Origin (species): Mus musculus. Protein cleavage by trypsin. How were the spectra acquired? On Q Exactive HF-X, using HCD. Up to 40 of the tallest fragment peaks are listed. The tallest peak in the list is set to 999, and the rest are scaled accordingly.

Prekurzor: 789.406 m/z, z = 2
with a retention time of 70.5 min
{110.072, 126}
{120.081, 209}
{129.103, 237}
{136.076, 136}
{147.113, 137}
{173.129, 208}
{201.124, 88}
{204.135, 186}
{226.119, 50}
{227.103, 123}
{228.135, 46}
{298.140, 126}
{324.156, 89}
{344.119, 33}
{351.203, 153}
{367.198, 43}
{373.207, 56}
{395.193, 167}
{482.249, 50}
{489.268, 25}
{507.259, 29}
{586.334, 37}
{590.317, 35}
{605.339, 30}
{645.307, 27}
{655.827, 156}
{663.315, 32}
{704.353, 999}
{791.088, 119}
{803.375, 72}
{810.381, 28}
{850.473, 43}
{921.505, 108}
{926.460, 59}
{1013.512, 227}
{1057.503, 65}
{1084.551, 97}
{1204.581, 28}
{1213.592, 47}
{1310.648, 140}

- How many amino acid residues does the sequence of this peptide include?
  Its length is 15 residues.

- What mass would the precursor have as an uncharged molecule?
  1576.797 Da, obtained as 2 × (m/z − 1.00728).

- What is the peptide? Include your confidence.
  VAPPEAPITGYMFGK
Chance of being right: 0.99

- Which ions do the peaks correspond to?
  * 704.353 = y(13)++
* 129.103 = y(1)-H2O
* 1013.512 = y(9)
* 120.081 = Imm-F
* 204.135 = y(2)
* 395.193 = int APPE
* 655.827 = y(12)++
* 351.203 = y(3)
* 1310.648 = y(12)
* 147.113 = y(1)
* 136.076 = Imm-Y
* 298.140 = int PEA
* 227.103 = int PE
* 1084.551 = y(10)
* 324.156 = int PPE
* 803.375 = y(7)
* 1213.592 = y(11)
* 663.315 = int PITGYM
* 507.259 = y(9)++
* 645.307 = y(5)